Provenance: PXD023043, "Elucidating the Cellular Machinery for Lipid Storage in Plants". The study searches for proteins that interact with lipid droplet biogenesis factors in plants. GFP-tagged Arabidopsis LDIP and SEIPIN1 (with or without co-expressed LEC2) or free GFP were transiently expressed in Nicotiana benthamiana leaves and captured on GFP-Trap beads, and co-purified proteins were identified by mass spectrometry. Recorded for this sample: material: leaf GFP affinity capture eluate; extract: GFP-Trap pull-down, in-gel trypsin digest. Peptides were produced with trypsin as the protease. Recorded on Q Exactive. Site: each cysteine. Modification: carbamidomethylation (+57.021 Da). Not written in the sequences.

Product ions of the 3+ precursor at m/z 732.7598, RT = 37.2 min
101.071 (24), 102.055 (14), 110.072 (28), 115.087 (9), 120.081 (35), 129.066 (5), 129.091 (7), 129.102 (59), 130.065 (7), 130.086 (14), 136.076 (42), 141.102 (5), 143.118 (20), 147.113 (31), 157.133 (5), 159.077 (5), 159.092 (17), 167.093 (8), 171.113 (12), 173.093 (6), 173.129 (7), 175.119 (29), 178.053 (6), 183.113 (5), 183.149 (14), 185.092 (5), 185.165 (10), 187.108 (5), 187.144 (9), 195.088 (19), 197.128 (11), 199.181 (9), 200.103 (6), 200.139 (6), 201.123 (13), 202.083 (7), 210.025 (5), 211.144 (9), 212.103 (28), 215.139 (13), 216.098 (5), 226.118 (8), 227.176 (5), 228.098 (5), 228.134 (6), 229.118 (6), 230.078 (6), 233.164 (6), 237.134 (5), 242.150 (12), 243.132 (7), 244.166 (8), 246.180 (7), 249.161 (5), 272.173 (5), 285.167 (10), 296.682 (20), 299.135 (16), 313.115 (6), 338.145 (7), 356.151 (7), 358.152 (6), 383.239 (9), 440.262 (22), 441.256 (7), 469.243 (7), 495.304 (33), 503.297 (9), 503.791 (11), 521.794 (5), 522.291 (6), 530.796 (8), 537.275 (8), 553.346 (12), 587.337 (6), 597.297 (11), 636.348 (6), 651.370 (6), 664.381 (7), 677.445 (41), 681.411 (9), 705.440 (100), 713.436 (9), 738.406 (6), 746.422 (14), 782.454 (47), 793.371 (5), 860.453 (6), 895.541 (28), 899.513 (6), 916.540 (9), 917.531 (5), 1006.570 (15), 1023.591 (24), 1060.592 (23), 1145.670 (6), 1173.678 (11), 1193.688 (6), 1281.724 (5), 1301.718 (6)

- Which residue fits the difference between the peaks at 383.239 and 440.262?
  Gap of 57.023 observed, consistent with residue mass 57.021 for glycine (G).

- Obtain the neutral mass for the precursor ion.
  From (m/z − 1.00728) × 3 we get 2195.258 Da.

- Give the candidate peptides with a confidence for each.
  AGRPIPIPNSGLQITQLGHVK
Match confidence: 99%

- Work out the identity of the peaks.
  147.113  y(1)
246.180  y(2)
383.239  y(3)
440.262  y(4)
553.346  y(5)
681.411  y(6)
782.454  y(7)
895.541  y(8)
1023.591  y(9)
1193.688  y(11)
746.422  y(14)++
129.066  b(2)
285.167  b(3)
495.304  b(5)
296.682  b(6)++
705.440  b(7)
916.540  b(9)
1060.592  b(11)
530.796  b(11)++
1173.678  b(12)
587.337  b(12)++
1301.718  b(13)
651.370  b(13)++
129.102  y(1)-H2O
130.086  y(1)-NH3
664.381  y(6)-NH3
1006.570  y(9)-NH3
503.297  y(9)-H2O++
503.791  y(9)-NH3++
899.513  b(9)-NH3
521.794  b(11)-H2O++
522.291  b(11)-NH3++
101.071  a(2)
677.445  a(7)
143.118  GL-CO internal
167.093  GH-CO internal
171.113  GL internal
183.149  PI-CO internal
187.144  IT-CO internal
195.088  GH internal
197.128  IT-H2O internal
202.083  NS internal
211.144  PI internal
212.103  PN internal
215.139  IT internal
237.134  HV internal
242.150  LQ internal
299.135  PNS internal
469.243  PNSGL internal
597.297  PNSGLQ internal
110.072  imm. H

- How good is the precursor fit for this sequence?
  Taking 732.7586 as the calculated m/z, the error equals +1.7 ppm.

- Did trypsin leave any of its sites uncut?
  None were missed.

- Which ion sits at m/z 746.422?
  The annotation at m/z 746.422 is y(14)++, which stands for the last 14 residues (PNSGLQITQLGHVK), charge 2+.